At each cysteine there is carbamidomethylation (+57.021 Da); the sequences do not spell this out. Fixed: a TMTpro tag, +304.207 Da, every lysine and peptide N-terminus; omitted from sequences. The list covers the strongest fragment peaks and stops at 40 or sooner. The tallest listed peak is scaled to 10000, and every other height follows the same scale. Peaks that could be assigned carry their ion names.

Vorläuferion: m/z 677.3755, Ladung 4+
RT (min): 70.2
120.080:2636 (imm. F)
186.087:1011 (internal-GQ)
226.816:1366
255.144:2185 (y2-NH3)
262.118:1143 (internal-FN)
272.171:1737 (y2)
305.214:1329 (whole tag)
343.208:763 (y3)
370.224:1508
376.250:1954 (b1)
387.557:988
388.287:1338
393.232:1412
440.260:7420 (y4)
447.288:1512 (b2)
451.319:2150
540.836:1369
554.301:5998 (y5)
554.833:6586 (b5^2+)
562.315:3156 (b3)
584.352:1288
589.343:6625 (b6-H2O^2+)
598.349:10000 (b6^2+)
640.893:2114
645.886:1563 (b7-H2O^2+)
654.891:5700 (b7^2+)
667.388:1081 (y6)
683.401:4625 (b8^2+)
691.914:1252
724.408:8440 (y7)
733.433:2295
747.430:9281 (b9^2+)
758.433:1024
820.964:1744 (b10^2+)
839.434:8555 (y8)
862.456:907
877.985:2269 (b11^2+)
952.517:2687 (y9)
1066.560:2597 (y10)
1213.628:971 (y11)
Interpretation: AADNKSLGQFNLDGINPAPR
Probability correct: 99%
Could also be: none
PTMs: only the fixed ones
Chemical formula: C106[13C]14H194N30[15N]4O36
Error: -0.6 ppm
Backbone bonds with an ion: 17 of 19
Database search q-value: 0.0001
Residues the ladder does not order: N4-K5, P19-R20

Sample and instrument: The proteins had been digested by trypsin. Source instrument: Orbitrap Fusion Lumos.